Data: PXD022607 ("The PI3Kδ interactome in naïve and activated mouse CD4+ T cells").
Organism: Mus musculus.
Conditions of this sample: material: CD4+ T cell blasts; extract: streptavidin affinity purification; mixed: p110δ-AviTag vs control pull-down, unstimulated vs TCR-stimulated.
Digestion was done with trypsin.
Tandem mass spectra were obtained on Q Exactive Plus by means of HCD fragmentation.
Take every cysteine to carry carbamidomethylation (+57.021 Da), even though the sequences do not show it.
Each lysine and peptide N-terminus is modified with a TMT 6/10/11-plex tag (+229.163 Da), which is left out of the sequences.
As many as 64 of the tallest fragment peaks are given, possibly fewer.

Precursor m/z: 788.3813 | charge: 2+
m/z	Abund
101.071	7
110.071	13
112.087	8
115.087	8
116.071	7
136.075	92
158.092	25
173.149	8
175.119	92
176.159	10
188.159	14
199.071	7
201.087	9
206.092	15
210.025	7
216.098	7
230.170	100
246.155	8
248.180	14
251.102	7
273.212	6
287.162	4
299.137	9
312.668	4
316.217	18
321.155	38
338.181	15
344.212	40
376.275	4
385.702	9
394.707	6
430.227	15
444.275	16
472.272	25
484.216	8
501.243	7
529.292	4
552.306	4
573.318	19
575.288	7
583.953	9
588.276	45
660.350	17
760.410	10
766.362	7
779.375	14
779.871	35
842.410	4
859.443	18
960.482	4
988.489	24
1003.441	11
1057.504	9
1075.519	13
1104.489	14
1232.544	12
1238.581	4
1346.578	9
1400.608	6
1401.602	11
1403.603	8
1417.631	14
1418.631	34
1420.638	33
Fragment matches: imm Q (101.071); imm R-NH3 (112.087); imm Y (136.075); y1-NH3 (158.092); y1 (175.119); internal AE (201.087); internal SQ (216.098); cleaved tag (230.170); internal SY (251.102); a1 (316.217); y2-NH3 (321.155); y2 (338.181); b1 (344.212); a2 (444.275); b2 (472.272); y3-NH3 (484.216); y3 (501.243); b3 (573.318); y4 (588.276); b4 (660.350); precursor-H2O^2 (779.375); precursor-NH3^2 (779.871); b6-NH3 (842.410); b6 (859.443); b7 (988.489); y8 (1003.441); b8-H2O (1057.504); b8 (1075.519); y9 (1104.489); y10 (1232.544); b9 (1238.581)
Candidate: NQTSQAESYYR - secure
Mods: only the fixed ones
Chemical formula: C64[13C]4H103N18[15N]O24
Explained intensity: 70%
Cleavages seen: 9 of 10
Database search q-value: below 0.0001
From protein: Nonsense-mediated mRNA decay factor SMG7 (Smg7, Q5RJH6)
Taxon: Mus musculus